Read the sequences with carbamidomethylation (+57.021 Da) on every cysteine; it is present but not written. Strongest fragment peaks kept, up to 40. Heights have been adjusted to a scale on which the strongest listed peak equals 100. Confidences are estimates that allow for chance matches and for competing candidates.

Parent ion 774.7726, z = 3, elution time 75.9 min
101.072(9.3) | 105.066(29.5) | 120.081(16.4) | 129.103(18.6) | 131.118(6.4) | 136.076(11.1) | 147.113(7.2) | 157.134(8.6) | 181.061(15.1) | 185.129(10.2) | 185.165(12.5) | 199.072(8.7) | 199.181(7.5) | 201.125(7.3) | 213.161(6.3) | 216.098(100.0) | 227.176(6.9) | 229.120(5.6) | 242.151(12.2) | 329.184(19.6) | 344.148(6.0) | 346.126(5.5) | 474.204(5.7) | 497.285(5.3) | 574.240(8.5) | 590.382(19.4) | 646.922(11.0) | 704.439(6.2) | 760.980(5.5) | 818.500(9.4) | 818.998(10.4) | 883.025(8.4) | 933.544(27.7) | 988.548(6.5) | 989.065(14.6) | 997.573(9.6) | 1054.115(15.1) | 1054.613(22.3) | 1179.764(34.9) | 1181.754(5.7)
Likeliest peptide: SQLQTEDIDIPLTQIRPVKK (99%)
Modifications: none
Calculated monoisotopic mass: 2321.2955 Da
Mass error: +0.2 ppm
Matched intensity: 71%
Cleavages seen: 10 of 19
Organism: Marchantia polymorpha
Termini: one end was not made by the enzyme
Residues whose order the peaks leave open: S1-Q2, P11-K19
Marked peaks: 147.113 y1, 1179.764 y10, 590.382 y10++, 646.922 y11++, 704.439 y12++, 760.980 y13++, 818.500 y14++, 883.025 y15++, 933.544 y16++, 997.573 y17++, 1054.115 y18++, 216.098 b2, 329.184 b3, 129.103 y1-H2O, 989.065 y17-NH3++, 199.072 b2-NH3, 201.125 DI-CO internal, 229.120 DI internal, 242.151 QL internal, 344.148 DID internal, 346.126 TED internal, 101.072 imm(Q), 818.998 y14++ M+1, 1054.613 y18++ M+1

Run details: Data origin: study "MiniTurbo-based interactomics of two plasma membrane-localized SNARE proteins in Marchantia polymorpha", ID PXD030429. organism=Marchantia polymorpha. Streptavidin or Myc-Trap pulldown, on-bead trypsin digestion, stage-tip desalting; nanoLC C18 (EASY-nLC) coupled to Q Exactive (Plus), DDA Top10/Top15 HCD. Protein cleavage by trypsin. Fragmentation was carried out by HCD, with Q Exactive as the instrument.